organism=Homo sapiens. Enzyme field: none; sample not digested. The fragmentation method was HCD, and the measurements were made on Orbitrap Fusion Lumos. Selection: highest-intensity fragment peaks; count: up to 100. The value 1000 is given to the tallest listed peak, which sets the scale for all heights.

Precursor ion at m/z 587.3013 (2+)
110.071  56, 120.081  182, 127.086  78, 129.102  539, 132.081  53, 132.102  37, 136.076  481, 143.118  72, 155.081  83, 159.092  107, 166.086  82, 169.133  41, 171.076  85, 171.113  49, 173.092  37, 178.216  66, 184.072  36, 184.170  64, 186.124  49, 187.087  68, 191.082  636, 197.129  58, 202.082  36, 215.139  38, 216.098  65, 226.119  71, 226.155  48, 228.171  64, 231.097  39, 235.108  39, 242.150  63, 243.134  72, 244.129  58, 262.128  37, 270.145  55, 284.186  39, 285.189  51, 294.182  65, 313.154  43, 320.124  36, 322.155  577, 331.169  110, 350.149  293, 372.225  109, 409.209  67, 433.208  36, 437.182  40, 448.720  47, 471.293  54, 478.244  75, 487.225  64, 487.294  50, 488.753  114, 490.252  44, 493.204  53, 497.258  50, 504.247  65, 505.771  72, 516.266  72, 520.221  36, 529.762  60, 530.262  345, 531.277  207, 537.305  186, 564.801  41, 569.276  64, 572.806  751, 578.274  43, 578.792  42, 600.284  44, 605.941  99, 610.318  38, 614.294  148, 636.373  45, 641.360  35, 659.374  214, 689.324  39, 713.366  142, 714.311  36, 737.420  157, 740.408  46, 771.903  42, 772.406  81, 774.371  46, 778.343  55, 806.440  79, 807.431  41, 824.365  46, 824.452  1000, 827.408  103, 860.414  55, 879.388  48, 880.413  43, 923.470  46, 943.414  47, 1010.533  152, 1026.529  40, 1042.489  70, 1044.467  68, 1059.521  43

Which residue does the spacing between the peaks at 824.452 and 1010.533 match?
The observed gap, 186.081, agrees with the residue mass of tryptophan (W), 186.079.

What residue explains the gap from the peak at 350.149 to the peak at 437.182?
The spacing comes out at 87.033. That corresponds to serine (S), residue mass 87.032.

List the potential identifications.
YWSTVKDKF (0.99)

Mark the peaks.
166.086,y1
294.182,y2
409.209,y3
537.305,y4
636.373,y5
737.420,y6
824.452,y7
1010.533,y8
505.771,y8++
350.149,b2
437.182,b3
880.413,b7
806.440,y7-H2O
807.431,y7-NH3
497.258,y8-NH3++
520.221,b4-H2O
322.155,a2
578.792,parent-NH3++
372.225,internal KDK
471.293,internal VKDK
120.081,F immonium
136.076,Y immonium
159.092,W immonium

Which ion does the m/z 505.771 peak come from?
What appears at m/z 505.771 is y8++, namely the last 8 residues (WSTVKDKF), charge 2+.

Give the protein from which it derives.
Apolipoprotein C-III (APOC3, P02656), residues 73 to 81.

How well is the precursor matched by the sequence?
The calculated value is m/z 587.3006, and the resulting error is +1.2 ppm.

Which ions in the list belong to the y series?
y1, y2, y3, y4, y5, y6, y7 and y8.